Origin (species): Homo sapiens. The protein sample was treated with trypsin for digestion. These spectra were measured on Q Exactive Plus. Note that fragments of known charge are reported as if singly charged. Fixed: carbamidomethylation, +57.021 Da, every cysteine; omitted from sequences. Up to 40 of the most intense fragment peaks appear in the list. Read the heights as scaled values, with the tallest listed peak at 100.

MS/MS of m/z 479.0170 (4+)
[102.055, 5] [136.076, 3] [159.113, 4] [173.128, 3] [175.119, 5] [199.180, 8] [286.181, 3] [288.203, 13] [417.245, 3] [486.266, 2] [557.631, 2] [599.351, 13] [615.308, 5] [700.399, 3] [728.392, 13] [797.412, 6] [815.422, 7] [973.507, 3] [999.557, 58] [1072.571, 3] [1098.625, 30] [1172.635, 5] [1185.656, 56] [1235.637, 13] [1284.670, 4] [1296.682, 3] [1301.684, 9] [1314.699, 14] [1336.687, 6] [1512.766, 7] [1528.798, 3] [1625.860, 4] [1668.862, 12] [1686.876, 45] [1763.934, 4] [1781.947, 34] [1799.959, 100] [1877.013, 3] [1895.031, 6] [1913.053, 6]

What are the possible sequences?
LLRSEESVSRLPEEIR
Assignment confidence: near certain

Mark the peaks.
1799.96 (y15), 999.56 (y8), 1185.66 (y10), 1686.88 (y14), 1781.95 (y15-H2O), 1098.63 (y9), 1314.70 (y11), 599.35 (b5), 288.20 (y2), 728.39 (b6), 1668.86 (y14-H2O), 199.18 (a2), 815.42 (b7), 1512.77 (y13-H2O), 797.41 (b7-H2O), 1913.05 (parent), 102.06 (imm(E)), 175.12 (y1), 1625.86 (b14), 700.40 (a6), 417.25 (y3), 1296.68 (y11-H2O), 486.27 (int. LRSE)